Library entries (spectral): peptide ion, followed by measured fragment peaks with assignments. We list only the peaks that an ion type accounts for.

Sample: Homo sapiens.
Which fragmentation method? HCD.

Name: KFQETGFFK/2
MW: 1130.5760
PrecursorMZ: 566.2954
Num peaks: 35
120.081 451 imm(F)
129.102 999 y(1)-H2O
130.086 198 y(1)-NH3
147.113 245 y(1)
248.176 16 a(2)
258.109 38 QE internal
258.162 59 b(2)-H2O
259.144 57 b(2)-NH3
276.134 68 FQ internal
276.170 135 b(2)
294.181 261 y(2)
306.145 65 TGF internal
386.219 43 b(3)-H2O
387.204 40 b(3)-NH3
404.232 25 b(3)
405.177 39 FQE internal
441.253 78 y(3)
498.273 115 y(4)
516.249 17 b(4)-NH3
557.783 16 precursor-NH3²⁺
599.320 225 y(5)
673.331 24 b(6)-H2O
674.323 35 b(6)-NH3
691.340 47 b(6)
711.332 38 y(6)-NH3
728.361 186 y(6)
820.401 54 b(7)-H2O
821.394 67 b(7)-NH3
838.408 193 b(7)
839.396 330 y(7)-NH3
856.421 157 y(7)
967.464 24 b(8)-H2O
968.464 45 b(8)-NH3
985.483 57 b(8)
1003.490 429 y(8)
Estimated probability: 99%

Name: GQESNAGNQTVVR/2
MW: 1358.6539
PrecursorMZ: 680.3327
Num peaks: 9
169.061 303 b(2)-NH3
175.119 97 y(1)
186.088 360 b(2)
274.187 137 y(2)
373.255 102 y(3)
474.301 127 y(4)
773.425 999 y(7)
844.468 298 y(8)
1045.529 174 y(10)
Estimated probability: 99%

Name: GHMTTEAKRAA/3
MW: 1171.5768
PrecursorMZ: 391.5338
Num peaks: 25
84.045 294 imm(E-H2O)
84.082 472 imm(K-NH3)
90.056 150 y(1)
102.055 287 imm(E)
104.054 184 imm(M)
110.072 914 imm(H)
167.093 474 a(2)
195.088 999 b(2)
223.149 86 y(4)²⁺
258.667 740 y(5)²⁺
314.183 108 y(6)-H2O²⁺
317.193 172 y(3)
326.128 198 b(3)
372.526 326 y(10)³⁺
373.711 177 y(7)²⁺
424.237 355 y(8)²⁺
427.176 91 b(4)
445.288 356 y(4)
480.754 134 y(9)-H2O²⁺
489.756 564 y(9)²⁺
510.217 93 b(5)-H2O
516.326 460 y(5)
645.367 255 y(6)
746.413 214 y(7)
847.461 97 y(8)
Estimated probability: 99%

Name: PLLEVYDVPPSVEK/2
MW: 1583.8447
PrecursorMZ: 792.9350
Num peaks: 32
129.104 159 y(1)-H2O
130.087 81 y(1)-NH3
136.077 98 imm(Y)
147.114 132 y(1)
183.151 400 a(2)
199.182 137 LL-CO internal
211.146 455 b(2)
215.140 31 LE-CO internal
227.177 38 LL internal
243.136 104 LE internal
258.147 105 y(2)-H2O
276.158 36 y(2)
324.230 158 b(3)
342.204 39 LEV internal
375.226 33 y(3)
425.279 68 a(4)
453.273 427 b(4)
510.263 37 PPSVE internal
524.346 35 a(5)
552.343 173 b(5)
559.311 75 y(5)
638.351 42 y(6)-H2O
656.366 999 y(6)
715.410 30 b(6)
755.440 224 y(7)
830.438 97 b(7)
870.452 176 y(8)
929.498 38 b(8)
1033.527 408 y(9)
1132.598 136 y(10)
1261.632 164 y(11)
1374.728 120 y(12)
Estimated probability: 99%

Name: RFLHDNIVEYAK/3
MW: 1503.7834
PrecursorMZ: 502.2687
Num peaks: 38
110.071 440 imm(H)
120.081 24 imm(F)
129.102 448 y(1)-H2O
130.086 272 y(1)-NH3
136.075 351 imm(Y)
147.113 382 y(1)
200.138 93 y(2)-H2O
201.122 82 y(2)-NH3
218.150 217 y(2)
229.117 92 VE internal
230.076 73 DN internal
277.663 306 b(4)²⁺
304.175 54 b(2)
335.176 534 b(5)²⁺
381.213 239 y(3)
383.685 148 b(6)-NH3²⁺
389.265 192 a(3)
392.197 999 b(6)²⁺
417.260 458 b(3)
448.740 535 b(7)²⁺
463.216 22 VEYA internal
489.762 26 b(8)-NH3²⁺
492.246 69 y(4)-H2O
496.264 23 precursor-H2O³⁺
496.596 192 precursor-NH3³⁺
498.274 156 b(8)²⁺
510.256 203 y(4)
544.768 61 y(9)²⁺
554.312 141 b(4)
562.795 491 b(9)²⁺
609.323 464 y(5)
669.347 115 b(5)
722.408 110 y(6)
783.383 160 b(6)
836.444 102 y(7)
896.474 64 b(7)
951.476 124 y(8)
1124.590 129 b(9)
Estimated probability: 99%